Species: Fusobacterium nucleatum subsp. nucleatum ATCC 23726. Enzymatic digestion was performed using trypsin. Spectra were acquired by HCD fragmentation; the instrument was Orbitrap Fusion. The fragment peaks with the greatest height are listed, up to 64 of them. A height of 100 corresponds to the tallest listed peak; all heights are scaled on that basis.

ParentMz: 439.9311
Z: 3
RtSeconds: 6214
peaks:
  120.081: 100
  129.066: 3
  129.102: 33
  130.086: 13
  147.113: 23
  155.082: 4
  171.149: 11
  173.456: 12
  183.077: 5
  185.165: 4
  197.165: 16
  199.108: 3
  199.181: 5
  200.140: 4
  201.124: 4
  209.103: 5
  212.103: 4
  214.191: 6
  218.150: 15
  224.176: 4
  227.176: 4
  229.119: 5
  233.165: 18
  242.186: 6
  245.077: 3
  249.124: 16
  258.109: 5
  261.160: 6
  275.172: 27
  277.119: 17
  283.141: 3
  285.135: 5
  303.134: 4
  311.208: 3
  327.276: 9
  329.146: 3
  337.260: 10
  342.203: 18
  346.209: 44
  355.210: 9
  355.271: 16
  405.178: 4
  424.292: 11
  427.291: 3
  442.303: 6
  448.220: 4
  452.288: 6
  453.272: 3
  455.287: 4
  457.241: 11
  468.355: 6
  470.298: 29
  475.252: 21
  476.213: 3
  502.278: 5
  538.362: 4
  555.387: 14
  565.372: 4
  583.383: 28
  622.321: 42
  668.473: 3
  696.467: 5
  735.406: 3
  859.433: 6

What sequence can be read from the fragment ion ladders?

The precursor at m/z 439.9311 with charge 3+ has a neutral mass of 1316.771 Da.

Beginning at water plus a proton (19.018), read the y ions from the C-terminus:
y1 147.113: +128.095 = K
y2 218.150: +71.037 = A
y3 275.172: +57.022 = G
y4 346.209: +71.037 = A
y5 475.252: +129.043 = E
y6 622.321: +147.069 = F
y7 735.406: +113.085 = L/I
Step from the final y ion to the whole peptide (MH+): 582.37 = a stretch of undetermined residues

b series | from N-terminus | start H+ (1.007):
b2 242.186: +241.179 = a gap (could be K + L/I, in either order)
b3 355.271: +113.085 = L/I
b4 470.298: +115.027 = D
b5 583.383: +113.085 = L/I
b6 696.467: +113.084 = L/I

Combined: <241.179>LDLLFEAGAK. These steps give only the mass of each gap. Each L may be isoleucine.

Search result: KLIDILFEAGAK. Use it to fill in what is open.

241.179: KL, 241.179 by calculation
The whole peptide comes to 1316.770 Da, against 1316.771 measured.

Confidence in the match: confident
Interpreted peaks: 120.081 is F immonium | 346.209 is y4 | 622.321 is y6 | 129.102 is y1-H2O | 470.298 is b4 | 583.383 is b5 | 275.172 is y3 | 147.113 is y1 | 475.252 is y5 | 342.203 is int LID | 233.165 is int LF-CO | 277.119 is int FE | 355.271 is b3 | 249.124 is int FE-CO | 218.150 is y2 | 555.387 is a5 | 130.086 is y1-NH3 | 457.241 is y5-H2O | 337.260 is b3-H2O | 327.276 is a3 | 214.191 is a2 | 452.288 is b4-H2O | 242.186 is b2 | 261.160 is int LF | 442.303 is a4 | 199.181 is int LI-CO | 229.119 is int ID | 696.467 is b6 | 258.109 is int EAG | 201.124 is y2-NH3 | 565.372 is b5-H2O | 455.287 is int LIDI | 200.140 is y2-H2O | 405.178 is int FEAG | 227.176 is int LI | 224.176 is b2-H2O | 453.272 is b4-NH3 | 329.146 is int EAGA | 668.473 is a6 | 735.406 is y7 | 129.066 is int AG